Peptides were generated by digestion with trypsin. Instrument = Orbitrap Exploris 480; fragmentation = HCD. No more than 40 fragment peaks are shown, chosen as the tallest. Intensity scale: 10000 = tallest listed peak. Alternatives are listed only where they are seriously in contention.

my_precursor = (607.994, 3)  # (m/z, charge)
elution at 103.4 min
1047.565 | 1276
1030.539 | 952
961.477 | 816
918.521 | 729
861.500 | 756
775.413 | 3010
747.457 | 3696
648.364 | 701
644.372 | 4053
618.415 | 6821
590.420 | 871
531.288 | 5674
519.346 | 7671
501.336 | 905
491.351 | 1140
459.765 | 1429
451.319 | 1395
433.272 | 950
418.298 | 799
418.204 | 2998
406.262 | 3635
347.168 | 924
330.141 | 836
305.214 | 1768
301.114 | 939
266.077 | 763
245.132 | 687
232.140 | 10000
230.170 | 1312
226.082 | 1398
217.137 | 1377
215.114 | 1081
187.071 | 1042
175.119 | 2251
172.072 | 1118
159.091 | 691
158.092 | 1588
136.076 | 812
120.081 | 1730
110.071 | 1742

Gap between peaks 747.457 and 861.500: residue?
The difference is 114.043, which corresponds to asparagine (N), residue mass 114.043.

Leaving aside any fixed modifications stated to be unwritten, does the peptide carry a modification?
Yes, modified as follows: a TMTpro tag on the N-terminus.

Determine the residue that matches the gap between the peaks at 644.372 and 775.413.
A residue mass of 131.040, that of methionine (M), matches the observed gap of 131.041.

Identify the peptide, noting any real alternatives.
(tmtpro)-TLVENGEMILADGR (very high, 99%)

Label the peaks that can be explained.
y1-NH3+ 158.092; int. NG 172.072; y1+ 175.119; int. GE 187.071; y2-NH3+ 215.114; int. MI-CO 217.137; y2+ 232.140; int. MI 245.132; int. ENG 301.114; cleaved tag 305.214; y3-NH3+ 330.141; y3+ 347.168; b1+ 406.262; y4+ 418.204; a2+ 491.351; b2-H2O+ 501.336; b2+ 519.346; y5+ 531.288; a3+ 590.420; b3+ 618.415; y6+ 644.372; b4+ 747.457; y7+ 775.413; b5+ 861.500; b6+ 918.521; y9+ 961.477; b7-NH3+ 1030.539; b7+ 1047.565

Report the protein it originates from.
von Willebrand factor A domain-containing protein 8 (VWA8, A3KMH1), residues 862 to 875.

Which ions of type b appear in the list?
b1, b2, b3, b4, b5, b6 and b7.

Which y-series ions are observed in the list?
y1, y2, y3, y4, y5, y6, y7 and y9.

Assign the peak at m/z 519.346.
That peak, m/z 519.346, is b2+: the first 2 residues (TL), charge 1+.